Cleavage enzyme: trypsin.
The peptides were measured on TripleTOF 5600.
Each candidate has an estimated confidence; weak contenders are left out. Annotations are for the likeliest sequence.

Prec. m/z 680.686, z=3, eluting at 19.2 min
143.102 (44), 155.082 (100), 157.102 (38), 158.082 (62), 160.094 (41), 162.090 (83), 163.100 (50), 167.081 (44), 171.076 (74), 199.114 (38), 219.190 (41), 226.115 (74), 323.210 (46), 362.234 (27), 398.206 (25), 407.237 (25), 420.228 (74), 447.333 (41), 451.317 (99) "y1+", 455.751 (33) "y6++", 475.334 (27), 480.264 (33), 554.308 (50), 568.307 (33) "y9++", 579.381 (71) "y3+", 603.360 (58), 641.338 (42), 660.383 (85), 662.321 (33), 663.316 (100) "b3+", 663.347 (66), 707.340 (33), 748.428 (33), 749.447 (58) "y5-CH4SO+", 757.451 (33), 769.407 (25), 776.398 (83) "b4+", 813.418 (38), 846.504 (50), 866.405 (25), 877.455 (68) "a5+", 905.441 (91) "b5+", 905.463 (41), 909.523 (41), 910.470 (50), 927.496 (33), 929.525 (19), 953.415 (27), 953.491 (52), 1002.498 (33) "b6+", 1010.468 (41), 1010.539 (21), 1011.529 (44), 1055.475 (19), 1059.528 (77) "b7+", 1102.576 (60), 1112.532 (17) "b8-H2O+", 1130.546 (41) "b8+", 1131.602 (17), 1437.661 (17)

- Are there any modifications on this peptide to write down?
  Yes. Modification entry: an iTRAQ 8-plex tag on the N-terminus, oxidation on M11 and an iTRAQ 8-plex tag on K14.

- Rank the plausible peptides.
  {"(itraq8)-DQDLEPGAPSM(ox)GAK(itraq8)": "high"}